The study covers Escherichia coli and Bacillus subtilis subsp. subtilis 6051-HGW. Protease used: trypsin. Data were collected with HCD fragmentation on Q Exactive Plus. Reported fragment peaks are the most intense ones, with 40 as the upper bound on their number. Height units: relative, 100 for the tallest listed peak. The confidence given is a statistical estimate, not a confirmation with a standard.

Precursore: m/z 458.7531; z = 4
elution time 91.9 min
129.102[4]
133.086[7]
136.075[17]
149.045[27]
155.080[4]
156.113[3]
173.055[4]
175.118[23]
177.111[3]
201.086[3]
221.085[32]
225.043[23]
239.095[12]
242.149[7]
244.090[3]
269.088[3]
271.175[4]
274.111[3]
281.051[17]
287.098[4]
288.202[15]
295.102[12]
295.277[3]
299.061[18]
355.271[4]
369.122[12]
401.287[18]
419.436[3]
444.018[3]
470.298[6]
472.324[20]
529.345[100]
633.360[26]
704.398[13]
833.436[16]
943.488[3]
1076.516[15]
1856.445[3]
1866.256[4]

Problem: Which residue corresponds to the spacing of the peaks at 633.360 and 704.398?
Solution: The gap is 71.038, which matches alanine (A), residue mass 71.037.

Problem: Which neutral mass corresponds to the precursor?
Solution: First m/z − 1.00728, then × 4: 1830.983 Da.

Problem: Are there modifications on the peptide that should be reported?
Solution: None to report.

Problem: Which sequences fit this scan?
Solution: KLLDYAEAGDNIGALLR, 99%

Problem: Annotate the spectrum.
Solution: 175.118 y(1), 288.202 y(2), 401.287 y(3), 472.324 y(4), 529.345 y(5), 355.271 b(3), 470.298 b(4), 633.360 b(5), 704.398 b(6), 833.436 b(7), 1076.516 b(10), 271.175 y(2)-NH3, 943.488 b(9)-H2O, 173.055 int. GD, 201.086 int. AE, 242.149 int. IGA, 244.090 int. AGD, 287.098 int. GDN, 136.075 imm(Y)

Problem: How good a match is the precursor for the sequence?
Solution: The error is -0.4 ppm relative to the theoretical m/z of 458.7533.

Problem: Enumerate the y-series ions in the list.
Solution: y1, y2, y3, y4 and y5.

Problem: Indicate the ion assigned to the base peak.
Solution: m/z 529.345 is labelled y(5), which refers to the last 5 residues (GALLR), charge 1+.